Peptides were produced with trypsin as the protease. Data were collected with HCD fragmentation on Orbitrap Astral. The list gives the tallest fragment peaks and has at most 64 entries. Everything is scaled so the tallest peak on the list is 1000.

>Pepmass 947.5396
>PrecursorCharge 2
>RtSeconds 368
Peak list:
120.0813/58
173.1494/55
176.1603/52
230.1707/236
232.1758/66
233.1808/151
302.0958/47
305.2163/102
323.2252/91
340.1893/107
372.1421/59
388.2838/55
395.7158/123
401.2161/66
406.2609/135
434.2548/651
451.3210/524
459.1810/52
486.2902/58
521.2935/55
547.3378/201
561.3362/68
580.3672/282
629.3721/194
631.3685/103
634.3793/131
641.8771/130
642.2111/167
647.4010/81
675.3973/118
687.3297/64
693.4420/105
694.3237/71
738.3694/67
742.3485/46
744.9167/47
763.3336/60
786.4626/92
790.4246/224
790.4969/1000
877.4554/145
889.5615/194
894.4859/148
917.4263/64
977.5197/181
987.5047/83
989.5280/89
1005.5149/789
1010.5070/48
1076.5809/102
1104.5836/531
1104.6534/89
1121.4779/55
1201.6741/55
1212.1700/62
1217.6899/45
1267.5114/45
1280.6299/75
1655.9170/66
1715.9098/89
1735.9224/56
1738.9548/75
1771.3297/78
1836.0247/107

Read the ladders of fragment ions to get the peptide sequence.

At charge 2+, a precursor m/z of 947.5396 gives a neutral mass of 1893.065 Da.

y series, read from the C-terminus, beginning at water plus a proton (19.018):
y1 451.3210: +432.3032 = K(+304.21)
y2 580.3672: +129.0462 = E
y3 693.4420: +113.0748 = L/I
y4 790.4969: +97.0549 = P
y5 889.5615: +99.0646 = V
y7 1104.6534: +215.0919 = maybe N + T, or Q + S; order not shown
Mass difference, last y ion to MH+: 789.42 = a gap, left open

Start at 1.007 (a proton) and follow the b series from the N-terminus:
b1 434.2548: +433.2475 = E with the terminal +304.21
b2 547.3378: +113.0830 = L/I
b3 675.3973: +128.0595 = Q
b4 790.4246: +115.0273 = D
b5 877.4554: +87.0308 = S
b6 1005.5149: +128.0595 = Q
b7 1104.5836: +99.0687 = V

The matching sequence is [TMTpro]-EIQDSQVPLEK[TMTpro], which has a calculated mass of 1893.070 Da. The mass differences alone cannot distinguish L from I.

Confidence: 0.99
Identified fragments:
451.3210  y1+
580.3672  y2+
693.4420  y3+
790.4969  y4+
889.5615  y5+
1104.6534  y7+
434.2548  b1+
547.3378  b2+
675.3973  b3+
790.4246  b4+
877.4554  b5+
1005.5149  b6+
1104.5836  b7+
1201.6741  y8-H2O+
987.5047  b6-H2O+
406.2609  a1+
647.4010  a3+
977.5197  a6+
1076.5809  a7+
459.1810  QDSQ internal